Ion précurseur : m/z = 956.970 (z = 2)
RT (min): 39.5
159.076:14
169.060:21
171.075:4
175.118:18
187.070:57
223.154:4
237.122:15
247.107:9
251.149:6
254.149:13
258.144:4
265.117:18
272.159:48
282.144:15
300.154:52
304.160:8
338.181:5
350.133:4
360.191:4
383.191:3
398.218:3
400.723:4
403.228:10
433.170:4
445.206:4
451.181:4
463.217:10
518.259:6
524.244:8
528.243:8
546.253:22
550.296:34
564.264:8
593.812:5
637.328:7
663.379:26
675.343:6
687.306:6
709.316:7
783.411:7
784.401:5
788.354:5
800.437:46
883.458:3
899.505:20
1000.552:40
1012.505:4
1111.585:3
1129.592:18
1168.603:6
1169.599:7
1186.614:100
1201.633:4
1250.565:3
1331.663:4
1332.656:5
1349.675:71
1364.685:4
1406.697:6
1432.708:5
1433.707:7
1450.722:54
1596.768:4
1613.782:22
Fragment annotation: {"y(10)+": 1186.614, "y(11)+": 1349.675, "b(2)+": 187.070, "y(12)+": 1450.722, "b(3)+": 300.154, "a(3)+": 272.159, "y(6)+": 800.437, "y(8)+": 1000.552, "y(4)+": 550.296, "y(5)+": 663.379, "y(13)+": 1613.782, "b(5)-H2O+": 546.253, "b(2)-H2O+": 169.060, "y(7)+": 899.505, "y(9)+": 1129.592, "internal-YT": 265.117, "y(1)+": 175.118, "internal-YT-CO": 237.122, "b(3)-H2O+": 282.144, "a(2)+": 159.076, "y(3)+": 403.228, "b(4)+": 463.217, "internal-YT-H2O": 247.107, "b(5)+": 564.264, "y(2)+": 304.160, "b(6)-H2O+": 709.316, "y(12)-NH3+": 1433.707, "y(10)-NH3+": 1169.599, "y(6)-NH3+": 783.411, "y(11)++": 675.343, "internal-HI": 251.149, "y(10)-H2O+": 1168.603, "internal-TVH": 338.181, "y(10)++": 593.812, "y(11)-NH3+": 1332.656, "y(12)-H2O+": 1432.708, "internal-YGE": 350.133, "y(11)-H2O+": 1331.663, "internal-HI-CO": 223.154, "y(13)-NH3+": 1596.768, "internal-TYGE": 451.181, "b(4)-H2O+": 445.206, "internal-HIF": 398.218, "b(11)+": 1250.565, "y(9)-H2O+": 1111.585}
Proposed peptides:
- [+42.0106]-SGIYTYGETVHIFVER, probability 85%
- anything else, probability 15%
Modified residues: acetylation on the N-terminus; Calculated mass: 1911.9367 Da; Share of listed intensity explained: 89%; Bond coverage: 14 of 15; Protein: 4-hydroxyphenylpyruvate dioxygenase (Fjoh_0729, A5FM06); Organism: Flavobacterium johnsoniae; Order not shown by the fragments: S1-G2

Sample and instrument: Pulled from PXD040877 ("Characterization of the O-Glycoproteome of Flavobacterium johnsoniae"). The sample was taken from Flavobacterium johnsoniae UW101. Sample details: strain: UW101; material: soluble fraction; extract: SDS-PAGE gel bands, trypsin digest. The digestion used trypsin. The peptides were measured on Orbitrap Fusion Lumos.